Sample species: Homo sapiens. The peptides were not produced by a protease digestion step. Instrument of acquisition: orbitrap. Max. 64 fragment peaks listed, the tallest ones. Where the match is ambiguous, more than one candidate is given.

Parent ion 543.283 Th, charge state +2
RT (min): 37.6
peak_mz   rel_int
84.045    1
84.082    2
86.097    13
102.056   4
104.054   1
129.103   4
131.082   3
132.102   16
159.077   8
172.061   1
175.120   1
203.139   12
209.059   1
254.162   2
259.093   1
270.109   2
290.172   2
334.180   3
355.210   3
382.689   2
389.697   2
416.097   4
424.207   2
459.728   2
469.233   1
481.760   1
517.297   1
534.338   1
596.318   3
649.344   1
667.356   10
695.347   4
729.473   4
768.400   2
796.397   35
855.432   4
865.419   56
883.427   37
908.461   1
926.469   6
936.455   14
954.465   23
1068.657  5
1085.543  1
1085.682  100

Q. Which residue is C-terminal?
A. Residue: leucine or isoleucine (L/I).

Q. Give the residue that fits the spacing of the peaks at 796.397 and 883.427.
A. The step is 87.030; serine (S) has residue mass 87.032 and matches it.

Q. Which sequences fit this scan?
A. {"TPRPGSAESAL": "very high, 99%"}

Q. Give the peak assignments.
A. 84.05 imm. E-H2O | 86.10 imm. L/I | 102.06 imm. E | 131.08 internal-SA-CO | 132.10 y1 | 159.08 internal-SA | 203.14 y2 | 254.16 internal-PR | 290.17 y3 | 334.18 b7^2 | 355.21 b3 | 389.70 b8-H2O^2 | 596.32 b6 | 649.34 b7-H2O | 667.36 b7 | 768.40 a8 | 796.40 b8 | 855.43 a9 | 865.42 b9-H2O | 883.43 b9 | 926.47 a10 | 936.46 b10-H2O | 954.47 b10

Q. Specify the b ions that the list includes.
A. b3, b6, b7, b8, b9 and b10.

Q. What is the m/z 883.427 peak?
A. The peak at m/z 883.427 is b9: the first 9 residues (TPRPGSAES), charge 1+.

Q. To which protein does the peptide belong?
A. Palmitoyltransferase ZDHHC8 (ZDHHC8, Q9ULC8), residues 332 to 342.